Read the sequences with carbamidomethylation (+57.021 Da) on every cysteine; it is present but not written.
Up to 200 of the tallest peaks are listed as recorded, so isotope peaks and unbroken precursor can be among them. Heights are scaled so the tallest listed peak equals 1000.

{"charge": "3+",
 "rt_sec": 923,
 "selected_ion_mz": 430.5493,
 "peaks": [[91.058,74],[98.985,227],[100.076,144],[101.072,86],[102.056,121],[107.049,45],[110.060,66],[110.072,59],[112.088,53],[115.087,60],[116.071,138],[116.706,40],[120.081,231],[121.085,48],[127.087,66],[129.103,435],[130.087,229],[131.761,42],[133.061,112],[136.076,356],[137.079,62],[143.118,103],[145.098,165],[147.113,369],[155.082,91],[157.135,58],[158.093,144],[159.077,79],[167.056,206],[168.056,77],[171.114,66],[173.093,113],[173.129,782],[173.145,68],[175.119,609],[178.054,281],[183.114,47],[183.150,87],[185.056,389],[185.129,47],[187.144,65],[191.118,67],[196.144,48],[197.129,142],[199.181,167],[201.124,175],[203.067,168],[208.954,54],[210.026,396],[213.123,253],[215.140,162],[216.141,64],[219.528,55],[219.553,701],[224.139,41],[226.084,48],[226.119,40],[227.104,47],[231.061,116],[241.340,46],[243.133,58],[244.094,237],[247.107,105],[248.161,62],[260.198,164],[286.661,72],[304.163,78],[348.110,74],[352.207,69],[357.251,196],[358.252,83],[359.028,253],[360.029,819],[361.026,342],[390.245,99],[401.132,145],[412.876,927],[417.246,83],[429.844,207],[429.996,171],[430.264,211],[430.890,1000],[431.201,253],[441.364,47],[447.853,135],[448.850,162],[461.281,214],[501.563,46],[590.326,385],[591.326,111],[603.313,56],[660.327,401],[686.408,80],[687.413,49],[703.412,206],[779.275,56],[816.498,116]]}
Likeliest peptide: DDDQLIEASKR
How sure: highly likely
Modifications: none
Elemental formula: C52H88N16O22
Calculated mass: 1288.6259 Da
Intensity explained: 15%
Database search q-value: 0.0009
Protein match: Aromatic amino acid aminotransferase 2 (ARO9, P38840)
Taxon: Saccharomyces cerevisiae
Residues whose order the peaks leave open: D3-Q4, S9-K10
Interpreted peaks: 101.072 = immonium Q; 102.056 = immonium E; 112.088 = immonium R-NH3; 158.093 = y1-NH3; 175.119 = y1; 203.067 = a2; 231.061 = b2; 286.661 = y5-H2O²⁺; 352.207 = y6²⁺; 390.245 = y3; 461.281 = y4; 590.326 = y5; 591.326 = y5 13C; 703.412 = y6; 816.498 = y7

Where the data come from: Organism of origin: Saccharomyces cerevisiae. Sample conditions: strain: BY4741; material: anti-HA immunoprecipitate of cell lysate; genotype: rub1 deletion expressing HA-tagged P. falciparum NEDD8; treatment: anti-HA immunoprecipitation; medium: YPD; extract: in-gel tryptic digest. Cleavage enzyme: trypsin. The measurements used Q Exactive HF as the mass spectrometer and HCD for fragmentation.